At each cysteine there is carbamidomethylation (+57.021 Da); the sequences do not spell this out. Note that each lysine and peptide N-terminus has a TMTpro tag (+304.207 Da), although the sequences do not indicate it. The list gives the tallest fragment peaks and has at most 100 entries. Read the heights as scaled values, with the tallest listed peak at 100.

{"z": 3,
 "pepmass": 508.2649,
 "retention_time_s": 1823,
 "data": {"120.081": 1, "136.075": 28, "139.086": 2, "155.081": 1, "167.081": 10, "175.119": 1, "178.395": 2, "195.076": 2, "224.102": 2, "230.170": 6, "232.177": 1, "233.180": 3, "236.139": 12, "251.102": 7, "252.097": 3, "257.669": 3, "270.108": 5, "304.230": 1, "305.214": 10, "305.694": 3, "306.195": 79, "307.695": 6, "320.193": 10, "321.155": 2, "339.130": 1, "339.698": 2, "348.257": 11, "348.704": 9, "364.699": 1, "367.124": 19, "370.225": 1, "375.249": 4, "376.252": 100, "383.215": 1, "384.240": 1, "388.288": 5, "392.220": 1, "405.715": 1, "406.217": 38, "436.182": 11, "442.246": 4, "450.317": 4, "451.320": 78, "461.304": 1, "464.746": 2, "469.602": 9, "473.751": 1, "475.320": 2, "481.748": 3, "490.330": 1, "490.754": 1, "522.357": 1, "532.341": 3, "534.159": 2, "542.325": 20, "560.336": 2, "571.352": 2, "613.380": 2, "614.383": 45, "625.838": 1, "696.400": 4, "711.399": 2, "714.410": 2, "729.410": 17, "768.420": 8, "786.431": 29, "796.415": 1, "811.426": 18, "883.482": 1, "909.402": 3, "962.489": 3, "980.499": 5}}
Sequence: APS[Phospho]PGDYK - 0.99
Calculated mass: 1521.7726 Da | Precursor error: +0.2 ppm | Cleavages seen: 6 of 7 | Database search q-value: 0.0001
Fragment matches: 136.075: imm(Y), 155.081: internal PG, 270.108: internal PGD, 305.214: cleaved tag, 307.695: y2++, 348.257: a1, 376.252: b1, 442.246: y5++, 451.320: y1, 534.159: internal PS[Phospho]PGD, 542.325: b3-H3PO4, 614.383: y2, 696.400: b5-H3PO4, 711.399: y3-H2O, 729.410: y3, 768.420: y4-H2O, 786.431: y4, 811.426: b6-H3PO4, 883.482: y5, 909.402: b6

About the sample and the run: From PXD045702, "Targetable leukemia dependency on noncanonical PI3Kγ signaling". The biological material was derived from Homo sapiens. Conditions of this sample: extract: phosphopeptide enrichment (Fe-NTA). Enzyme: trypsin. Spectra were recorded on Orbitrap Fusion Lumos using HCD fragmentation.